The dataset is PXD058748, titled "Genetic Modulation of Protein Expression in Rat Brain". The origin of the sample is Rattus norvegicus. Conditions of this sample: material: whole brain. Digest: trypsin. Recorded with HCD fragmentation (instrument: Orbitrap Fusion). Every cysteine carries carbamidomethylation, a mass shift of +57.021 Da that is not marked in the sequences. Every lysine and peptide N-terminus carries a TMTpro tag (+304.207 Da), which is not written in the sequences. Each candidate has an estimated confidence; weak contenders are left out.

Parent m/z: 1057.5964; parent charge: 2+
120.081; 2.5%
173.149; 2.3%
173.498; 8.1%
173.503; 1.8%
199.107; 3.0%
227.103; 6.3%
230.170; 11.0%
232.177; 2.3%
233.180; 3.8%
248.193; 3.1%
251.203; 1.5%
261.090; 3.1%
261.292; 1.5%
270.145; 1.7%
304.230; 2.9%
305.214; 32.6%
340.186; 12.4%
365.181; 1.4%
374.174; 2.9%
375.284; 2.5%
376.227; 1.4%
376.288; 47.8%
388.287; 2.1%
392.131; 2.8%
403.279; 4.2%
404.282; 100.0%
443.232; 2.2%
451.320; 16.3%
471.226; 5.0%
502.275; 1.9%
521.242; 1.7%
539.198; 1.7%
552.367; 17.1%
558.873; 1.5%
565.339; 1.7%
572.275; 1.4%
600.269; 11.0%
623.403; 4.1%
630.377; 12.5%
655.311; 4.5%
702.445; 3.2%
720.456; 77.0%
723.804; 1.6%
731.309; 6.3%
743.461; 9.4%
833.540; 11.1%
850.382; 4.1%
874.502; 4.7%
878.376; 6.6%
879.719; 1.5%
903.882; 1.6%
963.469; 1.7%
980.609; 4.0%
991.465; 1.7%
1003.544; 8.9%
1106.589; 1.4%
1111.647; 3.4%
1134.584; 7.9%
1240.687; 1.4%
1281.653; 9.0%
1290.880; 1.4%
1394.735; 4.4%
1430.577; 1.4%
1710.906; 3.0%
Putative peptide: VPELMEMFLPATK (confidence 0.99)
Mods: only the fixed ones
Formula: C85[13C]14H162N16[15N]4O25S2
Cleavages seen: 11 of 12
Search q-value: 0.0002
Source protein: AP-1 complex subunit gamma (Ap1g1, A0A8I5Y697)
Protein positions: 196-208
Neutral mass: 2113.178 Da
Residues the ladder does not order: P2-E3
Interpreted peaks: 404.282 = b1 | 720.456 = y4 | 376.288 = a1 | 305.214 = whole tag | 552.367 = y2 | 451.320 = y1 | 630.377 = b3 | 340.186 = int(PEL) | 833.540 = y5 | 600.269 = int(PELME) | 743.461 = b4 | 1281.653 = b8 | 1003.544 = b6 | 1134.584 = b7 | 227.103 = int(PE) | 731.309 = int(PELMEM) | 471.226 = int(PELM) | 874.502 = b5 | 1394.735 = b9 | 623.403 = y3 | 980.609 = y6 | 1111.647 = y7 | 702.445 = y4-H2O | 261.090 = int(ME) | 1710.906 = y12 | 199.107 = int(PE-CO) | 374.174 = int(ELM) | 392.131 = int(MEM) | 120.081 = F immonium | 521.242 = int(EMFL) | 539.198 = int(MEMF) | 270.145 = int(PAT) | 1106.589 = a7 | 1240.687 = y8